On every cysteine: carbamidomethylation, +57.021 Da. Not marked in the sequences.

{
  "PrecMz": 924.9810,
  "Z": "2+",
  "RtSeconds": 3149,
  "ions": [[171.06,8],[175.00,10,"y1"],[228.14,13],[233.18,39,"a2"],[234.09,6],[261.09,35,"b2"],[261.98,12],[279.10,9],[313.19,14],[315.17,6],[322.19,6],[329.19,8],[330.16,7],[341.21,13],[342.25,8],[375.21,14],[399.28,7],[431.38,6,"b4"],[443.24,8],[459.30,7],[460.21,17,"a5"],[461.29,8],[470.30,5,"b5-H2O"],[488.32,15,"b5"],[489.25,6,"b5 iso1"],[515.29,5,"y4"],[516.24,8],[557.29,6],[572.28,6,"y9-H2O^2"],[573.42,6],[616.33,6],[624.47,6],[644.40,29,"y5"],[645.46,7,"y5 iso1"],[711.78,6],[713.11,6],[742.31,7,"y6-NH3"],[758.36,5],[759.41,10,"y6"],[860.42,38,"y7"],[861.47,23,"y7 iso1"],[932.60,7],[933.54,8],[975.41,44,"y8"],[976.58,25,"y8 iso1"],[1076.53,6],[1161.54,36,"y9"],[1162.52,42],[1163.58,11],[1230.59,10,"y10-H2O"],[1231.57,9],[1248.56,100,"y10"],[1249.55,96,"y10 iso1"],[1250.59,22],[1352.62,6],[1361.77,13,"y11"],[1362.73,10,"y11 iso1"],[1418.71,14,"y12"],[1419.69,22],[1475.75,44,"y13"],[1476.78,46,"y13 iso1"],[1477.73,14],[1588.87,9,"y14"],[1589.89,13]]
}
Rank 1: LFIGGISWDTDENLLR, 99%
PTMs: none
Calculated monoisotopic mass: 1847.9418 Da
Cleavages seen: 12 of 15
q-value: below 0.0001
Observed mass: 1847.947 Da

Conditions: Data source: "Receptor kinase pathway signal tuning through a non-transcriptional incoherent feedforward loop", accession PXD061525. The biological source of the sample is Arabidopsis thaliana. The study asks how CLE45 peptide signalling through the receptor kinase BAM3 regulates its downstream effector MAKR5 in Arabidopsis vascular development. MAKR5-GFP was immunoprecipitated from wild-type or bam3-2 backgrounds after mock or CLE45 treatment in three experiments (roots, seedlings, VISUAL-assay cotyledons). Interactors and MAKR5 phosphorylation were analysed by LC-MS/MS. The sample: treatment: CLE45 peptide; material: roots; dose: 20 nM; time: 3 h treatment; extract: anti-GFP immunoprecipitate, gel lane 15-250 kDa. The protein sample was treated with trypsin for digestion. Acquisition instrument: Orbitrap Fusion. Fragment m/z values are accurate only to about 0.5.